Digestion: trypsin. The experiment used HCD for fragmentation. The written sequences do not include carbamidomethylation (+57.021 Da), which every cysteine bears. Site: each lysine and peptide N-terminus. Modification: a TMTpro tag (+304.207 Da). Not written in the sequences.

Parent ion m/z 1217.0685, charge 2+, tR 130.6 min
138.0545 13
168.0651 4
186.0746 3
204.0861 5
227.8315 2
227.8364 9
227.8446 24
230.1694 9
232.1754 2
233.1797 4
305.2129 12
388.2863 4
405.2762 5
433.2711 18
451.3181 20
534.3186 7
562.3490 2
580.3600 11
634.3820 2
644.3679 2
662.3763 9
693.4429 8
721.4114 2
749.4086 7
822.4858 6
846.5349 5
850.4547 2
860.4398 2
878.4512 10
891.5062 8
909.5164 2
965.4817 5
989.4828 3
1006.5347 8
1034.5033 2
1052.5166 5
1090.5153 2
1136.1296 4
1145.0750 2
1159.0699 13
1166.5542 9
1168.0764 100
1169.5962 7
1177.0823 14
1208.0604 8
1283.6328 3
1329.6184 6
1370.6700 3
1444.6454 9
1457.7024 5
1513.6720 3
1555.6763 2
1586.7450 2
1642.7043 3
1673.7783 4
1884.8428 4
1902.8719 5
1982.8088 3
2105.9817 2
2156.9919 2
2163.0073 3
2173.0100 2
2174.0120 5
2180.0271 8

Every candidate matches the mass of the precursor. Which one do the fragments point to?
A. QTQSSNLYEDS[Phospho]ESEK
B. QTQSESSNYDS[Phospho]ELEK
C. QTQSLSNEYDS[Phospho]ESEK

B, i.e. QTQSESSNYDS[Phospho]ELEK. A count of matched b and y ions gives 7 for A, 17 for B and 7 for C.

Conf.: confident
Assignments: 305.2129 cleaved tag, 405.2762 a1, 433.2711 b1, 451.3181 y1, 534.3186 b2, 562.3490 y2-H2O, 580.3600 y2, 634.3820 a3, 644.3679 b3-H2O, 662.3763 b3, 693.4429 y3, 721.4114 a4, 749.4086 b4, 822.4858 y4, 850.4547 a5, 860.4398 b5-H2O, 878.4512 b5, 891.5062 y5-H3PO4, 965.4817 b6, 989.4828 y5, 1006.5347 y6-H3PO4, 1034.5033 b7-H2O, 1052.5166 b7, 1166.5542 b8, 1168.0764 p-H3PO4²⁺, 1169.5962 y7-H3PO4, 1208.0604 p-H2O²⁺, 1283.6328 y8-H3PO4, 1329.6184 b9, 1370.6700 y9-H3PO4, 1444.6454 b10, 1457.7024 y10-H3PO4, 1513.6720 b11-H3PO4, 1555.6763 y10, 1586.7450 y11-H3PO4, 1642.7043 b12-H3PO4, 1673.7783 y12-H3PO4, 1884.8428 b14-H3PO4, 1902.8719 y14-H3PO4, 1982.8088 b14